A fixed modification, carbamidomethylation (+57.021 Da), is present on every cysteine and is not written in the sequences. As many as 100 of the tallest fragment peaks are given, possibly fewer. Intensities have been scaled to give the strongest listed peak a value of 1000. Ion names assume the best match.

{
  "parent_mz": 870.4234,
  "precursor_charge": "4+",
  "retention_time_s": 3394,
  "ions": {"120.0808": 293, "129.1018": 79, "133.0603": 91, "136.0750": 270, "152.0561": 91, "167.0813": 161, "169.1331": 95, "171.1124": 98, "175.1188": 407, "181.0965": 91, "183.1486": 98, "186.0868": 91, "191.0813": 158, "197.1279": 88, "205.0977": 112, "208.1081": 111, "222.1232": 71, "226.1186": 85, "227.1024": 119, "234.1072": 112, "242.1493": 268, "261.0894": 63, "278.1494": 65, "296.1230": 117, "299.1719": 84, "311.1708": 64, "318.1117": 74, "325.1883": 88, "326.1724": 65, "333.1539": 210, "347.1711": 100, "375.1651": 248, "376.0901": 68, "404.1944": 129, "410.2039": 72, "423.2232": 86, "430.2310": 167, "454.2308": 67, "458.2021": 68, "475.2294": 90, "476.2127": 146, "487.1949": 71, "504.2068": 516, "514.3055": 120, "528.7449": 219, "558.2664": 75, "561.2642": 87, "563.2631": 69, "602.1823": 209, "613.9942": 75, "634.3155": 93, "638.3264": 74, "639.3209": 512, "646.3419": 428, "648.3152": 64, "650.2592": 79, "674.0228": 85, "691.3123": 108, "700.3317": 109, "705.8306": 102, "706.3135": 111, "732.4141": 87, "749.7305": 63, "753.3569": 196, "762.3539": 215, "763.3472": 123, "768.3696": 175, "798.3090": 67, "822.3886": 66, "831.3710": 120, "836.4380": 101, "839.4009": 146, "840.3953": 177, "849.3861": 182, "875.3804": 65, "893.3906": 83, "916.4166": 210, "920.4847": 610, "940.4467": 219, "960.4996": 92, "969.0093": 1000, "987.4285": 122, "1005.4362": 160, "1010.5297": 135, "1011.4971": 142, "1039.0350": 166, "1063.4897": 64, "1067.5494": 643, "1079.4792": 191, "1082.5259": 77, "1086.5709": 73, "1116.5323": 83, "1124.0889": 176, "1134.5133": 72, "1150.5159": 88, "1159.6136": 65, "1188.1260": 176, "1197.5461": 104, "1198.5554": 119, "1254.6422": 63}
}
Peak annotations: 120.0808 -> imm(F), 175.1188 -> y1, 205.0977 -> b2, 226.1186 -> internal-APG, 242.1493 -> internal-IGA, 299.1719 -> internal-GIGA, 318.1117 -> internal-MEG, 333.1539 -> b3, 404.1944 -> b4, 458.2021 -> b5-NH3, 475.2294 -> b5, 514.3055 -> y4, 558.2664 -> b6-H2O, 613.9942 -> y17+++, 646.3419 -> y18+++, 732.4141 -> y6, 836.4380 -> y15++, 875.3804 -> b9-H2O, 893.3906 -> b9, 920.4847 -> y17++, 960.4996 -> y18-NH3++, 969.0093 -> y18++, 1010.5297 -> y19-H3PO4++, 1039.0350 -> y20-H3PO4++, 1063.4897 -> b11, 1067.5494 -> y21-H3PO4++, 1086.5709 -> y10, 1116.5323 -> y21++, 1124.0889 -> y22-H3PO4++, 1134.5133 -> b12, 1159.6136 -> y23-H3PO4++, 1188.1260 -> y24-H3PO4++, 1254.6422 -> y12
Top candidate: FGQAATMEGIGAIGGT[Phospho]PPAFNRPAPGAEFAPNKR, 99%
Chemical formula: C151H233N44O47PS
Theoretical neutral mass: 3477.6653 Da
Share of listed intensity explained: 42%
Bond coverage: 16 of 33
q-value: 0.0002
Source protein: Non-POU domain-containing octamer-binding protein (Nono, Q99K48)
Position in protein: 437-470
Taxon: Mus musculus

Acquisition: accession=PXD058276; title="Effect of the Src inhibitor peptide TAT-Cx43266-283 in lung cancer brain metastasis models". The material is from Mus musculus. Lysis in 8 M urea/HEPES with phosphatase inhibitors, reduction with DTT, alkylation with iodoacetamide, immobilized trypsin digestion, AssayMAP Bravo desalting and TiO2 phosphopeptide enrichment; LC-MS/MS on a Q Exactive. Sample conditions: extract: phosphopeptides (titanium dioxide enrichment). The proteins underwent trypsin digestion. Instrument used: Q Exactive.